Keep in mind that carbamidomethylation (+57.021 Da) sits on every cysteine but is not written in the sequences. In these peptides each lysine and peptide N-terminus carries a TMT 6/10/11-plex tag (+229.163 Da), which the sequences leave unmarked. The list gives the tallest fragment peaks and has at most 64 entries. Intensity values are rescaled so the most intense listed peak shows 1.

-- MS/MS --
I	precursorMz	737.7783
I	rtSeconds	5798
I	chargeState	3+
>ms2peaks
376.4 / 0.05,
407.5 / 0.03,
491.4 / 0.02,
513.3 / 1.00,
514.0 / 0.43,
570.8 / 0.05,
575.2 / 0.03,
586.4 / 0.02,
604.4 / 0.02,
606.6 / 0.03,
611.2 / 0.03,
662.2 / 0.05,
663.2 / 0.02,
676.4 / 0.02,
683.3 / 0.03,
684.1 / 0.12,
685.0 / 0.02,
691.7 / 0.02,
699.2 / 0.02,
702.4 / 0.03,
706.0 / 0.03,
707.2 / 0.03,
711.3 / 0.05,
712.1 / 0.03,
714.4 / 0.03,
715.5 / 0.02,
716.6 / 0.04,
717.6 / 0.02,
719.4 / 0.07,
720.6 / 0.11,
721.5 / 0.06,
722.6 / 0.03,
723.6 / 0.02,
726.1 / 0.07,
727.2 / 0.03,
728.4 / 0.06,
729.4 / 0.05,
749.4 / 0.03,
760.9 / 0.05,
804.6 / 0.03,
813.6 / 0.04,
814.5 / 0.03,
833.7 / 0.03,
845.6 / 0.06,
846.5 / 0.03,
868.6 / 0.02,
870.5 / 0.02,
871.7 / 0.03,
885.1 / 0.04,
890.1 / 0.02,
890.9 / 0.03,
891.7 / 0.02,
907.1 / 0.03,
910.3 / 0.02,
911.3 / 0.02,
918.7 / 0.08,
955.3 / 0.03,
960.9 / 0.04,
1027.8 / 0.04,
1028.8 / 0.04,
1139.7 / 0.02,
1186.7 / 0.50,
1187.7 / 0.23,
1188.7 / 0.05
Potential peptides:
1) IIKPDPEDLQLDK - 99%
Modified residues: only the fixed ones
Matched intensity: 47%
Backbone bonds with an ion: 6 of 12
Source protein: Probable ATP-dependent RNA helicase DDX59 (DDX59, Q5T1V6)
Protein positions: 24-36
Organism: Homo sapiens
Neutral mass: 2210.313 Da
Stretches of unproven order: I1-K3, P4-D5, P6-D8, L9-Q10
Fragment ions:
376.4	y1
491.4	y2
513.3	b5 2+
604.4	y3
684.1	b8 2+
813.6	b3
845.6	y5
846.5	y5 M+1
1186.7	y8
1187.7	y8 M+1

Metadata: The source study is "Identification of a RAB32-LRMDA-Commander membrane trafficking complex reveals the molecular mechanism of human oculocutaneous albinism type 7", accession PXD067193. The sample derives from Homo sapiens. The sample: material: GFP-trap pulldown from cultured cells; treatment: GFP-trap pull-down; method: TMT 10plex, high-pH fractionated, SPS-MS3, Proteome Discoverer result file. Proteolytic enzyme: trypsin. Fragmentation by CID. Fragment tolerance: 0.5 m/z.